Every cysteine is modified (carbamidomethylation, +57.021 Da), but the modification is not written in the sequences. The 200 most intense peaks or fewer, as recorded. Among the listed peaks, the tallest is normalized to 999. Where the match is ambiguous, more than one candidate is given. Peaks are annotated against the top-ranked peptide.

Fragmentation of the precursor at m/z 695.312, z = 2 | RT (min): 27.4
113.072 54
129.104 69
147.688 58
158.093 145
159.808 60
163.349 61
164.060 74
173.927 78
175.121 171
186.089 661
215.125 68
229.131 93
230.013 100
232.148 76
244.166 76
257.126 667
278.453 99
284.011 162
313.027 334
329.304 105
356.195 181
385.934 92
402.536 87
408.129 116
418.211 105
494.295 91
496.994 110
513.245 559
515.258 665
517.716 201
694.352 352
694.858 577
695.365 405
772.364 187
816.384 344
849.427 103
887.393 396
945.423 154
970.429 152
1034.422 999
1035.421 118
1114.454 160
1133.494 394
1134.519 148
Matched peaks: y1 +R = 175.121; y4 +AGD = 418.211; y5 +P = 515.258; y7 +QE = 772.364; y8 +D = 887.393; y9 +M[Oxidation] = 1034.422; y9++ = 517.716; y10 +V = 1133.494; b2 +NA = 186.089; b3 +A = 257.126; b4 +V = 356.195; y9-CH4SO = 970.429; a2 = 158.093; a3 = 229.131; y9 M+1 = 1035.421
Peptide call: NAAVM[Oxidation]DQEPAGDR, probability 99%
Elemental formula: C54H88N18O23S; Intensity explained: 52%; Bond coverage: 8 of 12; Stretches of unproven order: N1-A2, Q7-E8, A10-D12

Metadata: The sample is from Homo sapiens. Enzyme used for proteolysis: trypsin. Fragmentation type: HCD.